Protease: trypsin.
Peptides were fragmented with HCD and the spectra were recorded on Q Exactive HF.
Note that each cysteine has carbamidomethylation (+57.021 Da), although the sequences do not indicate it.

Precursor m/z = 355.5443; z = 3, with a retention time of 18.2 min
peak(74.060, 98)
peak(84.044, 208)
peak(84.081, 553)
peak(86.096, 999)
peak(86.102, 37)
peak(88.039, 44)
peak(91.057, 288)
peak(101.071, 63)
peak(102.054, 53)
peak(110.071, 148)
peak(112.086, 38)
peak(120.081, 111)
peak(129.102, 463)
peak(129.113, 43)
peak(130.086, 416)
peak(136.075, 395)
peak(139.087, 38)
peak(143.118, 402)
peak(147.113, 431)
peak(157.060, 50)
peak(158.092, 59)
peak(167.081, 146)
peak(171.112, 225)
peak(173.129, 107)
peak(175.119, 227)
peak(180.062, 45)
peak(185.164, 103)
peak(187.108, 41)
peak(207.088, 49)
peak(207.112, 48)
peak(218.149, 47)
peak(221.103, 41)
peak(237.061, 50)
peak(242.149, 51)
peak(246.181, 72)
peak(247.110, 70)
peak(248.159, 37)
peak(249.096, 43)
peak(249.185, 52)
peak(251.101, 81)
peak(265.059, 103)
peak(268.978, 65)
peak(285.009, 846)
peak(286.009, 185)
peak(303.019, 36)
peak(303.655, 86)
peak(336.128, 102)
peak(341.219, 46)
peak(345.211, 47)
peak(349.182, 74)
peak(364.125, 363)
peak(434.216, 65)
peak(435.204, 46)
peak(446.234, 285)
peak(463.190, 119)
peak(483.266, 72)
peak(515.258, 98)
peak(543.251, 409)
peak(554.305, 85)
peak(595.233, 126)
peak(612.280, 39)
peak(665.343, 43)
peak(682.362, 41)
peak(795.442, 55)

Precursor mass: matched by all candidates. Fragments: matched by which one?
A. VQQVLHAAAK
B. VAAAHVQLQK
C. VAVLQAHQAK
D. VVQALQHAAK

C, i.e. VAVLQAHQAK.

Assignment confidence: 99%
Peak assignments: 147.113 is y1, 74.060 is y1++, 218.149 is y2, 483.266 is y4, 554.305 is y5, 682.362 is y6, 795.442 is y7, 171.112 is b2, 129.102 is y1-H2O, 130.086 is y1-NH3, 143.118 is a2, 341.219 is int. VLQ, 84.044 is imm. Q-NH3, 84.081 is imm. K-NH3, 86.096 is imm. L/I, 101.071 is imm. Q, 110.071 is imm. H